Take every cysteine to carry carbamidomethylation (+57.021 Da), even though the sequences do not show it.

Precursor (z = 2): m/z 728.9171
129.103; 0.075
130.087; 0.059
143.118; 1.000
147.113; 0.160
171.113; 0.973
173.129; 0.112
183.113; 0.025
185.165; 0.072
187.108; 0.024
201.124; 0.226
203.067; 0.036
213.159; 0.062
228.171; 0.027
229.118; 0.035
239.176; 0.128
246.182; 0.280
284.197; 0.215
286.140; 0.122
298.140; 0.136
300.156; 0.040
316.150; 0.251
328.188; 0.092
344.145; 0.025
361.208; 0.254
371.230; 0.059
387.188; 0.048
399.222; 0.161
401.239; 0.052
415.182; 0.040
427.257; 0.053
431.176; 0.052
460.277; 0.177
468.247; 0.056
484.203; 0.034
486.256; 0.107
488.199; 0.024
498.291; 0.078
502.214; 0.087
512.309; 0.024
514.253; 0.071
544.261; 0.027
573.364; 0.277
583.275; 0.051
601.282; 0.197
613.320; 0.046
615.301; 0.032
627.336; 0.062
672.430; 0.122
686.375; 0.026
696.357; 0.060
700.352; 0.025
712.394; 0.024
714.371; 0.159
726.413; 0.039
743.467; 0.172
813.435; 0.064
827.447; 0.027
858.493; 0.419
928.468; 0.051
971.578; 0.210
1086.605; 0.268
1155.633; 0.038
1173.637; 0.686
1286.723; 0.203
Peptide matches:
#1 AVISDIDAVLVDVK, confident
PTMs: none; Matched intensity: 86%; Bonds covered: 12 of 13; Residues the ladder does not order: A1-V2
Peak assignments: 143.12: a(2), 171.11: b(2), 1173.64: y(11), 858.49: y(8), 246.18: y(2), 573.36: y(5), 1086.61: y(10), 361.21: y(3), 316.15: int. ISD, 201.12: int. IS, 284.20: b(3), 971.58: y(9), 1286.72: y(12), 460.28: y(4), 743.47: y(7), 399.22: int. IDAV, 147.11: y(1), 714.37: b(7), 298.14: int. ISD-18, 286.14: int. DAV, 672.43: y(6), 173.13: int. IS-28, 486.26: b(5), 328.19: int. LVD, 129.10: y(1)-18, 185.17: int. VI-28, 213.16: int. VI, 696.36: b(7)-18, 130.09: y(1)-17, 371.23: b(4), 468.25: b(5)-18, 427.26: int. VLVD, 431.18: int. SDID, 415.18: int. DIDA, 300.16: int. IDA, 1155.63: y(11)-18, 203.07: int. SD, 229.12: int. DI, 228.17: y(2)-18, 686.38: a(7), 183.11: int. IS-18, 344.15: int. DID

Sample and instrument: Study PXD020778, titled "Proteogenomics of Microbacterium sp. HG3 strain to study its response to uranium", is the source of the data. Origin (species): Microbacterium sp. The sample: strain: HG3. Protease for the digest: trypsin. MS used: Q Exactive HF.